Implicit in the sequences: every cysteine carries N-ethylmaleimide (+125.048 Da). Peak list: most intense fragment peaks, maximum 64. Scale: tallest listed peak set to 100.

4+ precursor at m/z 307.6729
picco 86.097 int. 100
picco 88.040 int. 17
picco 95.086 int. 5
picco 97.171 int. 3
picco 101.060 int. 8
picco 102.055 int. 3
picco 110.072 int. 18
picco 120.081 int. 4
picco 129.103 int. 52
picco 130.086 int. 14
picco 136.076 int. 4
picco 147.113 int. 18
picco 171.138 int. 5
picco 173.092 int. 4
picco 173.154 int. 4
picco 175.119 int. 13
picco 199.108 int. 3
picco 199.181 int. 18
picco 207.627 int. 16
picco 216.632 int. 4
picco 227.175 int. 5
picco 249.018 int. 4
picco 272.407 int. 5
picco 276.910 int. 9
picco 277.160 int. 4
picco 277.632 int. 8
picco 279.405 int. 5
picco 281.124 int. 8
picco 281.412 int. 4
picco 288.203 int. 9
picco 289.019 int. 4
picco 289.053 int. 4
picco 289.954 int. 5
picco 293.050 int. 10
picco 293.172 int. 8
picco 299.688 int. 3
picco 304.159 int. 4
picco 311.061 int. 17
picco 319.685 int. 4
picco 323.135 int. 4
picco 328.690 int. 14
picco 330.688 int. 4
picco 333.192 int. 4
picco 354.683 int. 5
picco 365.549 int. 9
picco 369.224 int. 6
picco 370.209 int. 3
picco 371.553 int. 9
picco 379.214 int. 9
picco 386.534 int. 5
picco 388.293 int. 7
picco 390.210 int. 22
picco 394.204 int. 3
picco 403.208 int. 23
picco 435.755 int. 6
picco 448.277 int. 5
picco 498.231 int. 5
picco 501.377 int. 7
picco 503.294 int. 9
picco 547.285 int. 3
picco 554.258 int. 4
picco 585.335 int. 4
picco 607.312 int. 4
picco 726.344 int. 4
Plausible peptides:
1. DGGKLTAHTTVK 99%
Modifications: none | Monoisotopic mass: 1226.6619 Da | Precursor mass error: +0.5 ppm | Matched intensity: 46% | Bond coverage: 7 of 11 | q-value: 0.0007 | Protein's organism: Drosophila melanogaster | Neutral mass: 1226.662 Da | Residues whose order the peaks leave open: G2-K4, T9-V11
Assigned peaks: 86.097 is immonium L/I, 88.040 is a1, 110.072 is immonium H, 129.103 is y1-H2O, 130.086 is y1-NH3, 147.113 is y1, 293.172 is y5++, 319.685 is y6-H2O++, 328.690 is y6++, 370.209 is y7-H2O++, 371.553 is y11+++, 379.214 is y7++, 435.755 is y8++, 448.277 is y4, 585.335 is y5

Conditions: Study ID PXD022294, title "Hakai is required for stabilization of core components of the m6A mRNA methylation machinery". Taxonomy: Drosophila melanogaster. Recorded for this sample: strain: S2R+; material: cells; genotype: control knockdown (lacZ dsRNA). Proteolysis was carried out with trypsin. Mass spectrometer Q Exactive Plus, fragmentation HCD.